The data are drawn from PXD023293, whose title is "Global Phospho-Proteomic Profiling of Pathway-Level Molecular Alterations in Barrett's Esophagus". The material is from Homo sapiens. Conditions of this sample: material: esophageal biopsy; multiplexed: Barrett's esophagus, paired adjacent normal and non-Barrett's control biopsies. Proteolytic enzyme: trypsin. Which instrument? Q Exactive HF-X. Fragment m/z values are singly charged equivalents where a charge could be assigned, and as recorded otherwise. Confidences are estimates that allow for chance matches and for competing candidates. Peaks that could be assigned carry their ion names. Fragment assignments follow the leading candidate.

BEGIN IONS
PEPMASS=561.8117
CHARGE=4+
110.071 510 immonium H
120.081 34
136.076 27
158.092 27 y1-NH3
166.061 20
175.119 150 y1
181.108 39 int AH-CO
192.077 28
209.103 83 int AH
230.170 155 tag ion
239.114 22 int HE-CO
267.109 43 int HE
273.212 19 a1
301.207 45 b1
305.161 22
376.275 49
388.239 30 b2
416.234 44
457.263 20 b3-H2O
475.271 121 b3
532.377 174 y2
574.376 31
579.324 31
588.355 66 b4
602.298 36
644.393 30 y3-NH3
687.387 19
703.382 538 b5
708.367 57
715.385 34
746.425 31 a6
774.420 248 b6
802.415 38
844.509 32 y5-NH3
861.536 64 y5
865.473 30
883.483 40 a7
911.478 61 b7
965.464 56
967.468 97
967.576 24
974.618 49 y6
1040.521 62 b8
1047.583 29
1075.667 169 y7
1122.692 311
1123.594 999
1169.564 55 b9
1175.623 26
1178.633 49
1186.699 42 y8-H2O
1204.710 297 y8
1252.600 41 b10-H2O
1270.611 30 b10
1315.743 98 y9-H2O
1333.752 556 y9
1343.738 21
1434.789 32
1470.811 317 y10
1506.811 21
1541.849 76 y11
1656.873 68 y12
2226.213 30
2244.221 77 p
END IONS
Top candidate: (tmt)-ASSLDAHEETISIEK(tmt)R (99%)
Elemental formula: C90[13C]8H164N24[15N]2O33; Precursor mass error: +0.6 ppm; Bond coverage: 13 of 15; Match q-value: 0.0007; Species: Homo sapiens; Observed mass: 2243.218 Da